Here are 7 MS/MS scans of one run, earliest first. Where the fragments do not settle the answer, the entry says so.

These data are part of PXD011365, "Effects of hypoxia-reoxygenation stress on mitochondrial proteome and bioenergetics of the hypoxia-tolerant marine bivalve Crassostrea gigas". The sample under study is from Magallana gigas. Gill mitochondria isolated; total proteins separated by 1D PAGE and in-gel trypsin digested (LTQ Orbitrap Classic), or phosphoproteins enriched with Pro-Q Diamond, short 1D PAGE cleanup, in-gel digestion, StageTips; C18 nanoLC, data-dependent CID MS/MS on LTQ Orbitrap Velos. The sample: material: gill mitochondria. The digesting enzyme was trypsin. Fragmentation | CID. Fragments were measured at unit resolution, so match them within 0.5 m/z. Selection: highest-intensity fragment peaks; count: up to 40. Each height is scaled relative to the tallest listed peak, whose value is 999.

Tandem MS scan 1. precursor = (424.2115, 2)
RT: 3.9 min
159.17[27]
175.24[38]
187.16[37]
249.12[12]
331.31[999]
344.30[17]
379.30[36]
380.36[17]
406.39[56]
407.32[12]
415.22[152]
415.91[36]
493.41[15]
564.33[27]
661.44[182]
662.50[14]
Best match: DAPATTGSK (0.90)
Chemical formula: C34H58N10O15 | Backbone bonds with an ion: 2 of 8 | Measured neutral mass: 846.408 Da
Peaks accounted for: y6 at 564.33; y7 at 661.44; y7^2+ at 331.31; b2 at 187.16; a2 at 159.17; prec-18^2+ at 415.22; y7 13C at 662.50

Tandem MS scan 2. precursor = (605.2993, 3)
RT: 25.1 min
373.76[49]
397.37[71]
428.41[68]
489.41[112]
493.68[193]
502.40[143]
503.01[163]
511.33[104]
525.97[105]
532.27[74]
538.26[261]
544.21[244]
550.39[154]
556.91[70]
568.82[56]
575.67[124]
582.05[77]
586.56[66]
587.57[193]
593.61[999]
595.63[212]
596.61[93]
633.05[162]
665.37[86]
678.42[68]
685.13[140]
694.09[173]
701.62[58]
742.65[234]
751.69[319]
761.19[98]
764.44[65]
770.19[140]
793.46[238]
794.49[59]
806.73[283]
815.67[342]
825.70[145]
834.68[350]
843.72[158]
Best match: ALKDHLDQEVDHHEK (0.99)
Chemical formula: C77H120N24O27 | Backbone bonds with an ion: 11 of 14 | Measured neutral mass: 1812.876 Da
Peaks accounted for: y4 at 550.39; y5 at 665.37; y6 at 764.44; y8^2+ at 511.33; y9^2+ at 568.82; y11^2+ at 694.09; y12^2+ at 751.69; y13^2+ at 815.67; y13^3+ at 544.21; b4 at 428.41; b6 at 678.42; b7 at 793.46; b7^2+ at 397.37; b9^2+ at 525.97; b11^2+ at 633.05; b12^2+ at 701.62; b13^2+ at 770.19; b14^2+ at 834.68; y4-18 at 532.27; b10^2+ or y14-18^3+ at 575.67; b7 13C at 794.49

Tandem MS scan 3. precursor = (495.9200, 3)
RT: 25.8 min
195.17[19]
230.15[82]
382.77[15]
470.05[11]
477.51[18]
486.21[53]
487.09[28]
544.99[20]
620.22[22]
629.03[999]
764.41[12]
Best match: TQPAPNLPDGPNHK (0.60)
Measured neutral mass: 1484.738 Da
Peaks accounted for: y7 at 764.41; y12^2+ at 629.03; b2 at 230.15

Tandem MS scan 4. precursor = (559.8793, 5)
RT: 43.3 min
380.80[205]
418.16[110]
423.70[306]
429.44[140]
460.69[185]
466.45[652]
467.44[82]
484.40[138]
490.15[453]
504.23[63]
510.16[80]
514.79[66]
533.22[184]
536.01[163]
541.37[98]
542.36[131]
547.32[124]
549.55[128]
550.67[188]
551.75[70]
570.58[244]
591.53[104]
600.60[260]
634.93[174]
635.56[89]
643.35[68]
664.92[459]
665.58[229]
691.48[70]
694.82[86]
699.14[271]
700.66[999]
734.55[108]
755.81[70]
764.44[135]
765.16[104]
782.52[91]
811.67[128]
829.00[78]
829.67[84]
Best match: VHIKDHPSPQEQAEEVKEFDAAYK (0.90)
Chemical formula: C124H187N33O41 | Backbone bonds with an ion: 5 of 23 | Protein's organism: Magallana gigas | Measured neutral mass: 2794.360 Da
Peaks accounted for: y9^2+ at 536.01; y11^2+ at 664.92; y12^2+ at 700.66; y13^2+ at 764.44; y13^3+ at 510.16; y14^2+ at 829.00; b11^2+ at 634.93; b12^2+ at 699.14; b12^3+ at 466.45; b13^2+ at 734.55; b13^3+ at 490.15; y12-18^2+ at 691.48

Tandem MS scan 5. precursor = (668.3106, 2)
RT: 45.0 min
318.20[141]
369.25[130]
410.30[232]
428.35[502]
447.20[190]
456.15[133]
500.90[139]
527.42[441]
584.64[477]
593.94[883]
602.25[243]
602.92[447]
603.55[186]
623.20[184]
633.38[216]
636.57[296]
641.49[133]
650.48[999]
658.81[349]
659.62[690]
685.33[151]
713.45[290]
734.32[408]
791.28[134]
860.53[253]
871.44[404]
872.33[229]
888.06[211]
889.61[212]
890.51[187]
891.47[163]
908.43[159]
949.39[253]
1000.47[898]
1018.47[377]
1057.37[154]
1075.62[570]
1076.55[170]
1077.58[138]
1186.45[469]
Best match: EEQSKTWEGEL (0.99)
Chemical formula: C57H86N14O23 | Backbone bonds with an ion: 7 of 10 | Measured neutral mass: 1334.607 Da
Peaks accounted for: y3 at 318.20; y4 at 447.20; y5 at 633.38; y6 at 734.32; y8 at 949.39; b5 at 602.25; b7 at 889.61; b8 at 1018.47; b9 at 1075.62; b10^2+ at 602.92; b3-18 at 369.25; b4-18 at 456.15; b6-18 at 685.33; b7-18 at 871.44; b8-18 at 1000.47; b9-18 at 1057.37; b10-18 at 1186.45; prec-18^2+ at 659.62; b7-18 13C at 872.33; b9 13C at 1076.55

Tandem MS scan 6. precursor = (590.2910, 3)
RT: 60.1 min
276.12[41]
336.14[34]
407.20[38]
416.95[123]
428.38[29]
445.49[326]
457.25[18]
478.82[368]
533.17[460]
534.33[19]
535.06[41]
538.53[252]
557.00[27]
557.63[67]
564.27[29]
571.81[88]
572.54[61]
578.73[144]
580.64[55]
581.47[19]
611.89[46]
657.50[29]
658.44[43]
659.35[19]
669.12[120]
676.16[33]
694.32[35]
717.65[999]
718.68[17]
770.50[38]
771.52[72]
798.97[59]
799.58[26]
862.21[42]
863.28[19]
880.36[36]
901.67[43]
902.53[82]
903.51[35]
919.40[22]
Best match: GDYPNFWGPGHIGVPR (0.99)
Chemical formula: C83H113N23O21 | Backbone bonds with an ion: 8 of 15 | Measured neutral mass: 1767.851 Da
Peaks accounted for: y4 at 428.38; y8^2+ at 416.95; y9^2+ at 445.49; y10^2+ at 538.53; y11^2+ at 611.89; y12^2+ at 669.12; y13^2+ at 717.65; y13^3+ at 478.82; y14^2+ at 798.97; y14^3+ at 533.17; b3 at 336.14; b6 at 694.32; b7 at 880.36; b8-18 at 919.40

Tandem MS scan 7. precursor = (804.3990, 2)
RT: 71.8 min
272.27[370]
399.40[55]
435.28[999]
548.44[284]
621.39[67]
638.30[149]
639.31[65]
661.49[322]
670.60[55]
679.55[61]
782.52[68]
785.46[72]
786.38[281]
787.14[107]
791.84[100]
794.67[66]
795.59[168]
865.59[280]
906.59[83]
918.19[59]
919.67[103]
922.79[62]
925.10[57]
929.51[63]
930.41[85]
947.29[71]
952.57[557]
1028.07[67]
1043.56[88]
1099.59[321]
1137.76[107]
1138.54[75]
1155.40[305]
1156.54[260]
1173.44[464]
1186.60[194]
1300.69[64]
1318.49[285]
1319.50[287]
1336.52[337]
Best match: YSGNSFSGFLLYPR (0.99)
Chemical formula: C76H106N18O21 | Backbone bonds with an ion: 10 of 13 | Measured neutral mass: 1606.783 Da
Peaks accounted for: y2 at 272.27; y3 at 435.28; y4 at 548.44; y5 at 661.49; y7 at 865.59; y8 at 952.57; y9 at 1099.59; y10 at 1186.60; y11 at 1300.69; y12^2+ at 679.55; b9 at 947.29; b11 at 1173.44; b12 at 1336.52; y12-18^2+ at 670.60; b6-18 at 638.30; b8-18 at 782.52; b9-18 at 929.51; b9-17 at 930.41; b10-17 at 1043.56; b12-18 at 1318.49; b12-17 at 1319.50; prec-18^2+ at 795.59